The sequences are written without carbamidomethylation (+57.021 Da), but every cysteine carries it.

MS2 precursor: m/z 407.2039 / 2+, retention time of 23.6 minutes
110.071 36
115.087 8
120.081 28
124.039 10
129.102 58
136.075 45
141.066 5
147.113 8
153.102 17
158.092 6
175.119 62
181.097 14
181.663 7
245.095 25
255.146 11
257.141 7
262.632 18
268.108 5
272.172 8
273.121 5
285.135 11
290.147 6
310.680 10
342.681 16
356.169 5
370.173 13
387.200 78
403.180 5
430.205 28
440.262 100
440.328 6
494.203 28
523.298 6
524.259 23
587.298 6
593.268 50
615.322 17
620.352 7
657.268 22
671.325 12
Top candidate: AAFHPDR (very likely, 95%)
Elemental formula: C36H52N12O10 | Calculated monoisotopic mass: 812.3929 Da | Mass error: +0.4 ppm | Explained intensity: 36% | Cleavages seen: 5 of 6 | Source protein: MPT51/MPB51 antigen (mpt51, P9WQN7) | Organism: Mycobacterium tuberculosis | Precursor neutral mass: 812.393 Da | Residues the ladder does not order: none
Interpreted peaks:
- 175.119: y1
- 387.200: y3
- 671.325: y5
- 290.147: b3
- 524.259: b5
- 262.632: b5^2
- 158.092: y1-NH3
- 273.121: y2-NH3
- 370.173: y3-NH3
- 115.087: a2
- 356.169: internal AFH
- 110.071: H immonium
- 120.081: F immonium

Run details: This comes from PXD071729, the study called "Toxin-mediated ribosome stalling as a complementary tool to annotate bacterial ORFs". Sample organism: Mycobacterium tuberculosis H37Rv. Proteolysis was carried out with trypsin. MS/MS acquired on Orbitrap Eclipse.